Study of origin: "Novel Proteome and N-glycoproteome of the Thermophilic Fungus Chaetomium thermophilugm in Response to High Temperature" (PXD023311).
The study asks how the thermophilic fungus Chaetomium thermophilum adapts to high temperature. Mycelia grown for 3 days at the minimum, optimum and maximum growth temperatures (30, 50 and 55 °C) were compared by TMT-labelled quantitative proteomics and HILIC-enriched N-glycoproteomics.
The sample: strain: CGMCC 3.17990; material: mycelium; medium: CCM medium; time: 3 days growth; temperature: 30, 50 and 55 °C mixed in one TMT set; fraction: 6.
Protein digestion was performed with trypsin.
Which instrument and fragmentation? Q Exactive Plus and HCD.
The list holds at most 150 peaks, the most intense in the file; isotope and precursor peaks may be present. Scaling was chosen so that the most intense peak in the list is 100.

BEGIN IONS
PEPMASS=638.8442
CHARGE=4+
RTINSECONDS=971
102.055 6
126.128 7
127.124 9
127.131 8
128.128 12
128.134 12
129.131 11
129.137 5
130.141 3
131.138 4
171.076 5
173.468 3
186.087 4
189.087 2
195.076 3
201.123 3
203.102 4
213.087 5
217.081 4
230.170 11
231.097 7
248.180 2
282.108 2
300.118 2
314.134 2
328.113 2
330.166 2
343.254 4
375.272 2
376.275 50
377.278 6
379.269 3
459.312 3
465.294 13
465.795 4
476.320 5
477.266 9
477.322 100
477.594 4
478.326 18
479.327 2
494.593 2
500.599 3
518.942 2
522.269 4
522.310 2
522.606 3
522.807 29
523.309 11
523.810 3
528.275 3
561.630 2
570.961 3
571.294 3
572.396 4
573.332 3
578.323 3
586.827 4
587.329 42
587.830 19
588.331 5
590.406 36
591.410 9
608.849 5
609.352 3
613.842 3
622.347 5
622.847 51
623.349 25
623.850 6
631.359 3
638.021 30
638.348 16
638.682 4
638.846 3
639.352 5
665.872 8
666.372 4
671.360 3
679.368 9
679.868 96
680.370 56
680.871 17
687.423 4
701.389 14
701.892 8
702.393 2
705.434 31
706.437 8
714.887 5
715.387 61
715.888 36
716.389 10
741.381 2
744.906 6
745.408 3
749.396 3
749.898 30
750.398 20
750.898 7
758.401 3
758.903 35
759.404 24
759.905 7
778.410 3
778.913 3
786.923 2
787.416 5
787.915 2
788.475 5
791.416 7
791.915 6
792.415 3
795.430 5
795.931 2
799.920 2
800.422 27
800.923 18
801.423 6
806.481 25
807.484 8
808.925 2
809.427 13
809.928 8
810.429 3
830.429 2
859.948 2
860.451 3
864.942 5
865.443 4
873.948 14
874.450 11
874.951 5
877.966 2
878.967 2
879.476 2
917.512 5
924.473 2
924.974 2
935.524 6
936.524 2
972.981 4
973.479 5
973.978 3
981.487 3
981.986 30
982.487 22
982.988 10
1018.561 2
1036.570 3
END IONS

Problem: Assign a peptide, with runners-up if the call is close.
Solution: (+229.16)-IGK(+229.16)GDDEANASTETDLTK(+229.16)
Confidence: almost certain

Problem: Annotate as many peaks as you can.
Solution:
102.06  immonium E
126.13  reporter
127.12  reporter
127.13  reporter
128.13  reporter
128.13  reporter
129.13  reporter
129.14  reporter
130.14  reporter
131.14  reporter
171.08  internal ST-H2O
186.09  internal AN
189.09  internal ST
203.10  internal TE-CO
213.09  internal TE-H2O
217.08  internal TD
230.17  whole tag
231.10  internal TE
330.17  internal TDL
343.25  b1
376.28  y1
377.28  y1 iso1
379.27  b3 2+
459.31  y2-H2O
465.29  b5 2+
465.80  b5 2+ iso1
477.32  y2
478.33  y2 iso1
479.33  y2 iso2
522.81  b6 2+
523.31  b6 2+ iso1
523.81  b6 2+ iso2
572.40  y3-H2O
578.32  b7-H2O 2+
587.33  b7 2+
587.83  b7 2+ iso1
588.33  b7 2+ iso2
590.41  y3
591.41  y3 iso1
613.84  b8-H2O 2+
622.85  b8 2+
623.35  b8 2+ iso1
623.85  b8 2+ iso2
638.85  parent 4+
671.36  b9-NH3 2+
679.87  b9 2+
680.37  b9 2+ iso1
680.87  b9 2+ iso2
687.42  y4-H2O
705.43  y4
706.44  y4 iso1
715.39  b10 2+
715.89  b10 2+ iso1
716.39  b10 2+ iso2
749.90  b11-H2O 2+
750.40  b11-H2O 2+ iso1
750.90  b11-H2O 2+ iso2
758.90  b11 2+
759.40  b11 2+ iso1
759.91  b11 2+ iso2
788.48  y5-H2O
800.42  b12-H2O 2+
800.92  b12-H2O 2+ iso1
801.42  b12-H2O 2+ iso2
806.48  y5
807.48  y5 iso1
809.43  b12 2+
809.93  b12 2+ iso1
810.43  b12 2+ iso2
864.94  b13-H2O 2+
865.44  b13-H2O 2+ iso1
873.95  b13 2+
874.45  b13 2+ iso1
874.95  b13 2+ iso2
917.51  y6-H2O
924.47  b14 2+
924.97  b14 2+ iso1
935.52  y6
936.52  y6 iso1
972.98  b15-H2O 2+
973.48  b15-H2O 2+ iso1
973.98  b15-H2O 2+ iso2
981.99  b15 2+
982.49  b15 2+ iso1
982.99  b15 2+ iso2
1018.56  y7-H2O
1036.57  y7

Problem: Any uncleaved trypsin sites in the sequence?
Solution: 1, namely after K3.